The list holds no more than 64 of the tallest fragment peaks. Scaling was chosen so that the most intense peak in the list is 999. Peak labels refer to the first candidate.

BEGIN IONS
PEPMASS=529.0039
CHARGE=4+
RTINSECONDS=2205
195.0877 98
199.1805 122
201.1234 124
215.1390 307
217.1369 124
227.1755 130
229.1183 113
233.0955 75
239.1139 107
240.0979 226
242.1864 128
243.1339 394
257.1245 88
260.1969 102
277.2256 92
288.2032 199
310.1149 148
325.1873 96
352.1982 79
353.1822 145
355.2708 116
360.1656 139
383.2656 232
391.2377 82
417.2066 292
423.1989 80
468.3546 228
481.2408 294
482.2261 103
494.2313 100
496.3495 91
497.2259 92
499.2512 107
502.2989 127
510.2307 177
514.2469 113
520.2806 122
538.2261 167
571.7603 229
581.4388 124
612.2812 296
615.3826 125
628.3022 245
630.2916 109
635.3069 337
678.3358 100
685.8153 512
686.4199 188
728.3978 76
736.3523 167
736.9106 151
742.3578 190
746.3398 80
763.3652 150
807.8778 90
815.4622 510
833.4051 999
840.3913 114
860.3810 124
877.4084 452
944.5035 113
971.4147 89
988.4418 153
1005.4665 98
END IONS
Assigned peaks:
ion	m/z
internal-GH	195.0877
internal-LD-CO	201.1234
internal-IE-CO	215.1390
internal-LD	229.1183
b2-H2O	239.1139
b2-NH3	240.0979
internal-IE	243.1339
b2	257.1245
internal-DGH	310.1149
b3-H2O	352.1982
b3-NH3	353.1822
y3	360.1656
y8(2+)	417.2066
internal-LDGH	423.1989
b4-H2O	481.2408
b4-NH3	482.2261
y4	497.2259
b4	499.2512
y10(2+)	514.2469
y11(2+)	571.7603
b5-H2O	612.2812
y12(2+)	628.3022
b5	630.2916
y13(2+)	685.8153
y7	736.3523
y14(2+)	742.3578
y15(2+)	807.8778
y8	833.4051
b7-H2O	840.3913
Interpretation: QQIEMLDLDGHPPAAHGFH (secure)
Mods: none
Share of listed intensity explained: 53%
Bond coverage: 11 of 18
Species: Chaetomium thermophilum

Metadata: Source species: Thermochaetoides thermophila. The enzyme used for digestion was trypsin. Tandem mass spectra were obtained on Orbitrap Fusion Lumos by means of HCD fragmentation.